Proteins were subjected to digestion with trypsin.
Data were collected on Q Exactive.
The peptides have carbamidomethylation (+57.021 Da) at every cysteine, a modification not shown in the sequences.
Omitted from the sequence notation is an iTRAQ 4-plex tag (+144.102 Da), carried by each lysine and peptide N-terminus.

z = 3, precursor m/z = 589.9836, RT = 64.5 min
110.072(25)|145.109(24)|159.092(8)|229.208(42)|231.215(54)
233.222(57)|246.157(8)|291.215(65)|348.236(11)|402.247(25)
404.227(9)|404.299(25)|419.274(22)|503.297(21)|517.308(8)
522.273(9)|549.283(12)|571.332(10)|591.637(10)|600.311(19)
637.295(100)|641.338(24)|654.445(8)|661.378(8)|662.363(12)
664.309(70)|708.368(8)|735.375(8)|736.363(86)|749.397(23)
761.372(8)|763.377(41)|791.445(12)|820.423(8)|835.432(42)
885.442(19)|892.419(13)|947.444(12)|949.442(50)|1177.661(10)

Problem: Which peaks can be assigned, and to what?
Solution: 145.109 (whole tag); 246.157 (b1); 291.215 (y1); 402.247 (y2-NH3); 419.274 (y2); 522.273 (b3); 637.295 (b4); 662.363 (y5); 708.368 (a5); 736.363 (b5); 749.397 (y6); 820.423 (y7); 835.432 (b6)

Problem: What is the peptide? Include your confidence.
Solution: TEFDVVLASAGDQK 99%